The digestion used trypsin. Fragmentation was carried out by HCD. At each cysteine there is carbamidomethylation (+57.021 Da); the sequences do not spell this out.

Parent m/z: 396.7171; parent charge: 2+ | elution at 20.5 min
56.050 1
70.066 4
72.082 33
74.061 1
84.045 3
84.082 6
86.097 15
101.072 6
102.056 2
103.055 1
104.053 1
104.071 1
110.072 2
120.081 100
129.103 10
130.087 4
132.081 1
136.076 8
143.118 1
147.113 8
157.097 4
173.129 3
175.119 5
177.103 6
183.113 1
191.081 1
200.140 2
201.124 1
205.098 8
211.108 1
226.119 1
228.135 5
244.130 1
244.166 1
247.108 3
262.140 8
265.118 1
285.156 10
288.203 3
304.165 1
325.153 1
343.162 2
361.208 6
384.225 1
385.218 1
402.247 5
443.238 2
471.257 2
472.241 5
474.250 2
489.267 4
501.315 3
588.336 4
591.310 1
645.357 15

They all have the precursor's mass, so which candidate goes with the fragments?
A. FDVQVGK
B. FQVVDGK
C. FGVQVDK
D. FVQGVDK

C, which is FGVQVDK. How many b and y ions does each candidate match? 2 for A, 2 for B, 8 for C and 4 for D.

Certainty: very strong, 99%
What each peak is:
72.082 imm(V)
84.045 imm(Q-17)
84.082 imm(K-17)
101.072 imm(Q)
120.081 imm(F)
129.103 y1-18
130.087 y1-17
147.113 y1
157.097 int(GV)
177.103 a2
200.140 int(VQ-28)
205.098 b2
228.135 int(VQ)
244.130 y2-18
262.140 y2
285.156 int(GVQ)
304.165 b3
343.162 int(QVD)
361.208 y3
384.225 int(GVQV)
471.257 y4-18
472.241 y4-17
489.267 y4
588.336 y5
645.357 y6